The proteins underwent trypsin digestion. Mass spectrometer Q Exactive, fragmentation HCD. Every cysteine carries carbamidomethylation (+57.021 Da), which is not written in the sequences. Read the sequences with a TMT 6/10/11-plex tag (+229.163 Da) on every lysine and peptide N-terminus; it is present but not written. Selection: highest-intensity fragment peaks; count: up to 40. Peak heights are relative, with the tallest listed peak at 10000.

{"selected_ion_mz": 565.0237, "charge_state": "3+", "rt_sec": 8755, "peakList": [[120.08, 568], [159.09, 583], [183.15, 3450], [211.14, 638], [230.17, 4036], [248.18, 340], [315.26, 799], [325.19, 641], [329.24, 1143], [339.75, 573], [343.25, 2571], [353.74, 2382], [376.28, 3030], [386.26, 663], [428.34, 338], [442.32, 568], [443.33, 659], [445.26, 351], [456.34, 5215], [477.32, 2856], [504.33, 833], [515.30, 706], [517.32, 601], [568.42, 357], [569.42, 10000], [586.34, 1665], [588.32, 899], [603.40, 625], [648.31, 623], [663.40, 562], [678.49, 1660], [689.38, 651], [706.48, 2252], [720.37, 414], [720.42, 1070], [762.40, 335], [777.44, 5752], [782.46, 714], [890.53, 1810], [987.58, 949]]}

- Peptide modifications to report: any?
  Nope.

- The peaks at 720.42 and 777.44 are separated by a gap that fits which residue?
  The distance between the peaks is 57.02, which fits the residue mass of glycine (G), 57.02.

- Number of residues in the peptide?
  The peptide has 11 residues.

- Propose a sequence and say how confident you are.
  LLLHPLGGWTK
Assignment confidence: 99%

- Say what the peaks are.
  159.09 is imm. W, 183.15 is internal-PL-28, 211.14 is internal-PL, 230.17 is tag ion, 315.26 is a1, 325.19 is internal-PLGG, 343.25 is b1, 353.74 is b4^2, 376.28 is y1, 428.34 is a2, 456.34 is b2, 477.32 is y2, 569.42 is b3, 663.40 is y3, 678.49 is a4, 706.48 is b4, 720.42 is y4, 777.44 is y5, 890.53 is y6, 987.58 is y7

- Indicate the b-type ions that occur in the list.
  b1, b2, b3 and b4.

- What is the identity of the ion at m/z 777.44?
  The ion y5 gives the peak at m/z 777.44; it corresponds to the last 5 residues (GGWTK), charge 1+.

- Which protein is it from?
  Bifunctional 3'-phosphoadenosine 5'-phosphosulfate synthase 1 (PAPSS1, O43252), residues 449 to 459 (shared; other genes: 1).

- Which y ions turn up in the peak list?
  y1, y2, y3, y4, y5, y6 and y7.